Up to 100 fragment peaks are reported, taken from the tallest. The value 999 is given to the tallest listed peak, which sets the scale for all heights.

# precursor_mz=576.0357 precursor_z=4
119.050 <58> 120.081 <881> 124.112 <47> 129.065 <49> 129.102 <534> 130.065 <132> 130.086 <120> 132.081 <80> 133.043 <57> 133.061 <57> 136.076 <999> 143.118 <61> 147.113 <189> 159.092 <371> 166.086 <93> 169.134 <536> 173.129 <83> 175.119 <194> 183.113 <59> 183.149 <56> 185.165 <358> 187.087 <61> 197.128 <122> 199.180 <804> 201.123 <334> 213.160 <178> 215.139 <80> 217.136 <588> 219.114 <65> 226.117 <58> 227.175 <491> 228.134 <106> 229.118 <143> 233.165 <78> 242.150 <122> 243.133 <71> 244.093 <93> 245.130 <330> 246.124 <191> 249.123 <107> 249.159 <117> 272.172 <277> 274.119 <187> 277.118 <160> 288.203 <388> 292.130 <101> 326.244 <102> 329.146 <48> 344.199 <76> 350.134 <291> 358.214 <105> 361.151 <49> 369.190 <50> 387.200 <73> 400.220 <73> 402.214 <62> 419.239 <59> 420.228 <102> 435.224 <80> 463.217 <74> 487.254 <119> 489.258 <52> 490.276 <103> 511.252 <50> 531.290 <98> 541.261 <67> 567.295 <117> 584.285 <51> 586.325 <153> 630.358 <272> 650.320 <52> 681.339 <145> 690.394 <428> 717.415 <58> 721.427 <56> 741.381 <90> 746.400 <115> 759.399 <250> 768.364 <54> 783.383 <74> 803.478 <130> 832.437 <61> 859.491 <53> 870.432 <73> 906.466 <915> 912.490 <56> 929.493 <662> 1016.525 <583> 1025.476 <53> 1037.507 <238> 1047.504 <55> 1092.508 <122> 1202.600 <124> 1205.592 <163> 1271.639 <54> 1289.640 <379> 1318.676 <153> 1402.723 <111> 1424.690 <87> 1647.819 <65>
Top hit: VPFIEYQGDKVQDTNFC[+57.0215]IK
Estimated probability: 99%
Next best: -
Modifications: carbamidomethylation on C17
Molecular formula: C104H157N25O32S
Calculated monoisotopic mass: 2300.1147 Da
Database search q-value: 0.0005
Protein: Failed axon connections homolog (NEMVEDRAFT_v1g98829, A7RZI7)
Position in protein: 48-66
Species: Nematostella vectensis
Precursor neutral mass: 2300.114 Da
Identified fragments: 120.081 is immonium F, 129.102 is y1-H2O, 130.086 is y1-NH3, 133.043 is immonium C(cam), 136.076 is immonium Y, 147.113 is y1, 169.134 is a2, 197.128 is b2, 344.199 is b3, 358.214 is int PFI, 400.220 is int GDKV, 402.214 is y3-H2O, 420.228 is y3, 487.254 is int PFIE, 567.295 is y4, 586.325 is b5, 650.320 is int PFIEY, 681.339 is y5, 768.364 is y13-NH3(2+), 1025.476 is y8, 1424.690 is y12

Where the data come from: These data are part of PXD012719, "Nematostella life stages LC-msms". Sample organism: Nematostella vectensis. Peptides were produced with trypsin as the protease. Mass spectrometer: Q Exactive. Charge deconvolution was applied to those fragments whose charge was readable.